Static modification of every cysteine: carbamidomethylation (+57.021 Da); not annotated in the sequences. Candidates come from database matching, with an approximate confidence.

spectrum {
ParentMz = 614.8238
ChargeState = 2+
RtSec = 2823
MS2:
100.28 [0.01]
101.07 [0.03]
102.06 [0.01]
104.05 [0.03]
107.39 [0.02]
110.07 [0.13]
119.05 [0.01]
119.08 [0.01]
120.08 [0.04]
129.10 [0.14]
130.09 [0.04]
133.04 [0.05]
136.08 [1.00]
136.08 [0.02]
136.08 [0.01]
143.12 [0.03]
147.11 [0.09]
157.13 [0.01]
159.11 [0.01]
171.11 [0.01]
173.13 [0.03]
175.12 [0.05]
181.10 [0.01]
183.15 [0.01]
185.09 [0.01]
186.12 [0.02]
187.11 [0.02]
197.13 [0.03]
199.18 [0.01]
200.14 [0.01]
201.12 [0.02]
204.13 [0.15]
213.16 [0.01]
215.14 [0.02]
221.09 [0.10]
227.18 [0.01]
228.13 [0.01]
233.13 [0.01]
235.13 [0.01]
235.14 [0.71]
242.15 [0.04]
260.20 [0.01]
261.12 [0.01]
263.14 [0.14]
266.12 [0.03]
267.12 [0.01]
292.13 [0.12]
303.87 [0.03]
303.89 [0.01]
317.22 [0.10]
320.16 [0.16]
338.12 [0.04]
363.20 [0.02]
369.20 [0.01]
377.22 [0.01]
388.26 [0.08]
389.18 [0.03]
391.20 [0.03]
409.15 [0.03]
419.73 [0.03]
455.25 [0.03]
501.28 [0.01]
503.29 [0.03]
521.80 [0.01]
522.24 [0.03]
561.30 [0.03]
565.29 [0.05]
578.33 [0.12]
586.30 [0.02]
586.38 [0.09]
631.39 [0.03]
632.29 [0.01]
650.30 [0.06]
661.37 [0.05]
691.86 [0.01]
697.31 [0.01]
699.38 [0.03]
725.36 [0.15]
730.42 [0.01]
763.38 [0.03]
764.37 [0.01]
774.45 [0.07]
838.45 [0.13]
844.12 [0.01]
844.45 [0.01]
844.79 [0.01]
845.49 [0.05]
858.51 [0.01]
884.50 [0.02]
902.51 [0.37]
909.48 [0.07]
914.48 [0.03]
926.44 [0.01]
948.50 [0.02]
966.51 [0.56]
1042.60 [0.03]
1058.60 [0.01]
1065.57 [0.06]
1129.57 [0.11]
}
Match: VYGALM[+15.9949]W[+3.9949]ALGK
ID confidence: very likely, 90%
Other candidates: none found
Modifications: oxidation on M6 and oxidation to kynurenine on W7 | Formula: C57H89N13O15S | Precursor error: +0.7 ppm | Bonds covered: 10 of 10 | Source protein: EH domain-containing protein 2 (EHD2, Q9NZN4) | Observed mass: 1227.633 Da
Matched peaks: imm(M) 104.05, y1-H2O 129.10, y1-NH3 130.09, imm(Y) 136.08, int. LG-CO 143.12, y1 147.11, int. LG 171.11, y2-H2O 186.12, y2-NH3 187.11, y2 204.13, int. YG 221.09, a2 235.14, int. GAL 242.15, int. LM[+15.9949] 261.12, b2 263.14, int. YGA 292.13, y3 317.22, b3 320.16, int. M[+15.9949]W[+3.9949] 338.12, a4 363.20, y4 388.26, int. GALM[+15.9949] 389.18, b4 391.20, int. M[+15.9949]W[+3.9949]A 409.15, y7++ 419.73, y8++ 455.25, int. ALM[+15.9949]W[+3.9949] 522.24, y5-NH3 561.30, y10++ 565.29, y5 578.33, y6-CH4SO 661.37, y6 725.36, y7-CH4SO 774.45, y7 838.45, y8-CH4SO 845.49, y9-CH4SO 902.51, y8 909.48, y9 966.51, y10-CH4SO 1065.57, y10 1129.57

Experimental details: The sample was taken from Homo sapiens. Recorded for this sample: material: right atrium biopsy; clinical group: mitral valve regurgitation; fraction: 7. The digesting enzyme was trypsin. Measured on Q Exactive (HCD).